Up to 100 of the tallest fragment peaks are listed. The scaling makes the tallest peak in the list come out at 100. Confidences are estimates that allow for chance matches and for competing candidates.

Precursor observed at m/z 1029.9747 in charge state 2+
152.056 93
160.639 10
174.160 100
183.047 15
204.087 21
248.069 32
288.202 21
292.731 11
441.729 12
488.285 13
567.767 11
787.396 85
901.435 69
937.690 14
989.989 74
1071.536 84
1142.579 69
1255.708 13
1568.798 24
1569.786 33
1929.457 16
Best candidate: SC(cam)ENPESLAGLNPSDAELR
Estimated confidence: 90%
Other contenders: n/a
Molecular formula: C83H135N25O34S
Calculated monoisotopic mass: 2057.9324 Da
Mass error: +1.2 ppm
Cleavages seen: 8 of 18
Protein's organism: Caenorhabditis elegans
Interpreted peaks:
248.069	b2
288.202	y2
488.285	y4
787.396	y7
901.435	y8
1071.536	y10
1142.579	y11
1568.798	y15

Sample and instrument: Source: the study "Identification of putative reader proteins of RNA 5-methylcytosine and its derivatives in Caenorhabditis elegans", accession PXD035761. Organism(s): Caenorhabditis elegans. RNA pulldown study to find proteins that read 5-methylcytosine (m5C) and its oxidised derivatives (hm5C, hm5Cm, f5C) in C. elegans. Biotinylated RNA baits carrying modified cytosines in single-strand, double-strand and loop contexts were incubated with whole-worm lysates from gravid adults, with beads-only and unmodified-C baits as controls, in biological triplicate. Proteins were subjected to digestion with trypsin. Measured on Q Exactive. The software merged each recognised isotope cluster into one peak at charge 1.